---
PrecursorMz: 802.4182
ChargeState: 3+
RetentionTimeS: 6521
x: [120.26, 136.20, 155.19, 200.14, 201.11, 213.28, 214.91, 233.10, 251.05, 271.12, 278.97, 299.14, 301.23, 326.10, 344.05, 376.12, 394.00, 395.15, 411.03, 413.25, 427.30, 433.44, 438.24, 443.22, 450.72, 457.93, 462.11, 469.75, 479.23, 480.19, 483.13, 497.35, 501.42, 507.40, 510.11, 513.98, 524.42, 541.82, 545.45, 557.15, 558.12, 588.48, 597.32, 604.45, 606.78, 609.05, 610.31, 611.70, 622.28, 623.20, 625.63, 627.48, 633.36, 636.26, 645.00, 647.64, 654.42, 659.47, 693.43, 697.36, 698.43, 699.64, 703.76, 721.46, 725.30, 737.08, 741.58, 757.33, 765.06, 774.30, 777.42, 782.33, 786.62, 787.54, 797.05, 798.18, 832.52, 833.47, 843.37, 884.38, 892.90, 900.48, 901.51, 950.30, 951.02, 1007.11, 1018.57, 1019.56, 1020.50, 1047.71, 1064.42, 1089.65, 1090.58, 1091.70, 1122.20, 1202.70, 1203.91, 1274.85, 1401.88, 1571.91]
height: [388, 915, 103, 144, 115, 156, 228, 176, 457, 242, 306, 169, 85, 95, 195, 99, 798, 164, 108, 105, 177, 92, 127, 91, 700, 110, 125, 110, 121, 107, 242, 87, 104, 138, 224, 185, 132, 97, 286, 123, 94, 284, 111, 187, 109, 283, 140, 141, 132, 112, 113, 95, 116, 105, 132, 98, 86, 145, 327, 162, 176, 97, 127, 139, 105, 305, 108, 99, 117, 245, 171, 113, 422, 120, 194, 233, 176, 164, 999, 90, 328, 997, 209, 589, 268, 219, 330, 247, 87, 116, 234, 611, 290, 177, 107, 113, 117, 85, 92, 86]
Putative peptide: YDDLDVIVAQALAWEDTLAKR
Match probability: 99%
Modifications: none
Elemental formula: C108H169N27O35
Theoretical neutral mass: 2404.2274 Da
Error: +2.2 ppm
Bond coverage: 13 of 20
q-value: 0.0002
Observed mass: 2404.233 Da
Order not shown by the fragments: Y1-D2, Q10-A11, E15-D16, T17-R21
Peak annotations: 136.20 = Y immonium | 251.05 = a2 | 278.97 = b2 | 376.12 = b3-H2O | 394.00 = b3 | 395.15 = b3 iso1 | 507.40 = b4 | 545.45 = y9++ | 588.48 = y5 | 622.28 = b5 | 721.46 = b6 | 737.08 = y13++ | 786.62 = y14++ | 832.52 = y7 | 843.37 = y15++ | 892.90 = y16++ | 900.48 = b16-H2O++ | 950.30 = y17++ | 1018.57 = y8 | 1019.56 = y8 iso1 | 1064.42 = y19++ | 1089.65 = y9 | 1090.58 = y9 iso1 | 1202.70 = y10 | 1401.88 = y12 | 1571.91 = y14

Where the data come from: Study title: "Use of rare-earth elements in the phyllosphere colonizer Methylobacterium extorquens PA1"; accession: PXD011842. The sample is from Methylorubrum extorquens PA1. Sample details: strain: PA1; material: bacterial cells. Protein cleavage by trypsin. Instrument and fragmentation method: Orbitrap Fusion, HCD. Expect fragment mass errors of up to 0.5 m/z.